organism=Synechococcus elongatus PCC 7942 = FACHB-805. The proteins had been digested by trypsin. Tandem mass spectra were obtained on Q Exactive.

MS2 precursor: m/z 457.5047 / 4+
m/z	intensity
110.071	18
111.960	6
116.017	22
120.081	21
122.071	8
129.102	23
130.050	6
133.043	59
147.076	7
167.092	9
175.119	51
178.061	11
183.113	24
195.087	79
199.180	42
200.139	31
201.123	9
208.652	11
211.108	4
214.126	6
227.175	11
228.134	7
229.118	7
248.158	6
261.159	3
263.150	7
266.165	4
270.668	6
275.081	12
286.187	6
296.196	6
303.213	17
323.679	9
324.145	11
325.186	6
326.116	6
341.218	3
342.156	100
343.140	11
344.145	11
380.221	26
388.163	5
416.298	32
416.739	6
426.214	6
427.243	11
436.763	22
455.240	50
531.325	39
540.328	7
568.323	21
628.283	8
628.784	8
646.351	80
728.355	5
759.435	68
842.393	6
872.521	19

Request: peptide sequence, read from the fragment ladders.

Precursor m/z 457.5047 at 4+ works out to 1825.990 Da neutral mass.

y ladder, starting at 19.018 for water plus a proton, read from the C-terminus:
y1 175.119: +156.101 = R
y2 303.213: +128.094 = K
y3 416.298: +113.085 = L/I
y4 531.325: +115.027 = D
y5 646.351: +115.026 = D
y6 759.435: +113.084 = L/I
y7 872.521: +113.086 = L/I
Between the last y ion and the whole peptide (MH+): 954.48 = a gap, not read here

b series, read from the N-terminus, beginning at a proton (1.007):
b2 195.087: +194.080 = a gap that fits G + H (order open)
b3 342.156: +147.069 = F
b4 455.240: +113.084 = L/I
b5 568.323: +113.083 = L/I
b6 728.355: +160.032 = C(+57.02)
b7 842.393: +114.038 = N

Across the two ladders, b 842.393 to the complement of y 872.521: 113.09 = L/I

Combined: [194.080 Da]FLLC(+57.02)NLLLDDLKR. These steps give only the mass of each gap. Mass does not tell L from I, so L stands for either.

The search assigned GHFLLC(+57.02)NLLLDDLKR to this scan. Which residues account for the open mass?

194.080 = GH (calculated 194.080)
Total: 1825.987 Da calculated, 1825.990 Da from the precursor.

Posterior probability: 99%
Ions assigned:
- 342.156: b3
- 646.351: y5
- 195.087: b2
- 759.435: y6
- 133.043: C(cam) immonium
- 175.119: y1
- 455.240: b4
- 199.180: internal-LL-CO
- 531.325: y4
- 416.298: y3
- 200.139: y3-NH3++
- 380.221: y6++
- 436.763: y7++
- 120.081: F immonium
- 568.323: b5
- 872.521: y7
- 110.071: H immonium
- 303.213: y2
- 275.081: internal-C(+57.02)N
- 344.145: internal-LDD
- 427.243: a4
- 324.145: b3-H2O
- 208.652: y3++
- 227.175: internal-LL
- 167.092: a2
- 323.679: y5++
- 201.123: internal-LD-CO
- 228.134: internal-NL
- 540.328: a5
- 229.118: internal-LD
- 286.187: y2-NH3
- 842.393: b7
- 388.163: internal-LC(+57.02)N
- 728.355: b6
- 266.165: y4++
- 341.218: internal-NLL
- 261.159: internal-FL